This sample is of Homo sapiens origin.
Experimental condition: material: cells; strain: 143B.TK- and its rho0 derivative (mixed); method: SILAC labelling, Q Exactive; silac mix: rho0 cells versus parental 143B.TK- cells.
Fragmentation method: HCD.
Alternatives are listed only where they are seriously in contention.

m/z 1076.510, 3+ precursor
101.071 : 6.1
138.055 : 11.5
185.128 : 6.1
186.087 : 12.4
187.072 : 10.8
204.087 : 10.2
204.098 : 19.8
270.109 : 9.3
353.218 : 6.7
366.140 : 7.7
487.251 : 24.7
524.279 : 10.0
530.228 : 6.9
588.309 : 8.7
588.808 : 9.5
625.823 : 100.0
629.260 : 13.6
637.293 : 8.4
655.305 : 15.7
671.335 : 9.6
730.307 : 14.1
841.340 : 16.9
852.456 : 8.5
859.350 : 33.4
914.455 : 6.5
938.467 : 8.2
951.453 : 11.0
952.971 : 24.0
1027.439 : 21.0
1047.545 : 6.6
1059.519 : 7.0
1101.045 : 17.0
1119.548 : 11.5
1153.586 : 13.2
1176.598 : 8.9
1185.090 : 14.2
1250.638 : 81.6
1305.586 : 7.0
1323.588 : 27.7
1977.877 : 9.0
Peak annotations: 625.823 (y13++) | 1250.638 (y13) | 859.350 (b8) | 1323.588 (b14) | 487.251 (y5) | 952.971 (y20++) | 1027.439 (b10) | 204.098 (y2) | 1101.045 (y24++) | 841.340 (b8-H2O) | 1185.090 (y26++) | 730.307 (b7) | 629.260 (b6) | 1153.586 (y12) | 186.087 (y2-H2O) | 187.072 (y2-NH3) | 671.335 (y7) | 270.109 (int PGD) | 1977.877 (b21) | 1305.586 (b14-H2O) | 530.228 (int PMATE) | 914.455 (y9) | 101.071 (imm Q)
Possible identities: {"AEEPMATEPAPAGAPGDLGSQPPAAKDPSPSVQG": 0.90}
PTMs: none | Molecular formula: C137H215N37O51S | Bond coverage: 11 of 33 | From protein: Clustered mitochondria protein homolog (CLUH, O75153) | Species: Homo sapiens | Observed mass: 3226.508 Da | Order not shown by the fragments: A1-A6, P9-A10, P11-A14, P15-Q21, P23-A25, K26-D27, P28-S29, P30-V32, Q33-G34